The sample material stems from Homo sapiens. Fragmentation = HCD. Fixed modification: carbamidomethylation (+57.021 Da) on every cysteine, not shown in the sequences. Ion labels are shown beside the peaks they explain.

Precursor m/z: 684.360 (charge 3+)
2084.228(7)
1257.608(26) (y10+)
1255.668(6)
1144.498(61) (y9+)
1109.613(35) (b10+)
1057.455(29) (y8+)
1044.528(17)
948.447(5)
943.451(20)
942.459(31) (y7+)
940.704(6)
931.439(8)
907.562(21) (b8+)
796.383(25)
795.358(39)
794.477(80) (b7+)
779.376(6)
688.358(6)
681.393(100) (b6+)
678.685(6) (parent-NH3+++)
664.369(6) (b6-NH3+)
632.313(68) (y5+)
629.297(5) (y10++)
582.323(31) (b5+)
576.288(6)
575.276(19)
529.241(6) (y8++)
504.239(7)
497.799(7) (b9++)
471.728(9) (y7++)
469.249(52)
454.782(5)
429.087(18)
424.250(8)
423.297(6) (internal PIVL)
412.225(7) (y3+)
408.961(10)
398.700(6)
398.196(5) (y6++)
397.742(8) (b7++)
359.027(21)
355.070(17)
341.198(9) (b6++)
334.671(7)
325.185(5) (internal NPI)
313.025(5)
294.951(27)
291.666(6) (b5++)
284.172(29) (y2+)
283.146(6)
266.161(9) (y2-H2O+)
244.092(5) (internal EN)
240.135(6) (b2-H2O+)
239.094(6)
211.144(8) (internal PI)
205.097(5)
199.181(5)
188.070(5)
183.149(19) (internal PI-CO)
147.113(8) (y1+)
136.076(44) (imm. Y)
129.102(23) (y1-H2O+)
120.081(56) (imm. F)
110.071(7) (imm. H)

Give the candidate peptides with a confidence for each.
#1 KENPIVLLSDFYYGQHK: 85%
#2 KENPIVLLSN(+0.98)FYYGQHK: 5%

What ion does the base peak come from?
The ion observed at m/z 681.393 is b6+. It represents the first 6 residues (KENPIV), charge 1+.

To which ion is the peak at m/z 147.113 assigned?
The signal at m/z 147.113 is annotated y1+: the last residue (K), charge 1+.

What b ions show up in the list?
b5, b6, b7, b8, b9 and b10.